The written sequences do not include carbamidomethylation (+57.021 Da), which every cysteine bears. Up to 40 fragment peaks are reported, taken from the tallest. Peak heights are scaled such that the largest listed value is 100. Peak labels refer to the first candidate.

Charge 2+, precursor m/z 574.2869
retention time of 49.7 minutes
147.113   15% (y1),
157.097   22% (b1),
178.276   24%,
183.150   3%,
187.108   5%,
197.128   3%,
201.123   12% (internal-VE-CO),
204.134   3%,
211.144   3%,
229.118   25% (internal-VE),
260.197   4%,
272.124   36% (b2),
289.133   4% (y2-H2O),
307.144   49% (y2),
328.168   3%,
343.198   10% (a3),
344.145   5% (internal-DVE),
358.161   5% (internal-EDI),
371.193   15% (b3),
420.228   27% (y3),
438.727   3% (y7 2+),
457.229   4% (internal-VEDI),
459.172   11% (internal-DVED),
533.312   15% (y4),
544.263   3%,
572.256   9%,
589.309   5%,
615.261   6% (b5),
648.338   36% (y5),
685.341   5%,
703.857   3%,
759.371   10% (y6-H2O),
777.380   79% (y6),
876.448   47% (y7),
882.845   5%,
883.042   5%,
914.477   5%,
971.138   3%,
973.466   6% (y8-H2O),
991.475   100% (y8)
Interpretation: (carb)-IDVEDILCK (good)
Elemental formula: C48H82N12O18S | Calculated monoisotopic mass: 1146.5591 Da | Matched intensity: 86% | Backbone bonds with an ion: 8 of 8 | Precursor neutral mass: 1146.559 Da

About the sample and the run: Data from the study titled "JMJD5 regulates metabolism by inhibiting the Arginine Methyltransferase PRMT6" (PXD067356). Species in the dataset: Homo sapiens and Mus musculus. The protease here was trypsin. Precursors were fragmented using HCD; instrument: Orbitrap Fusion Lumos.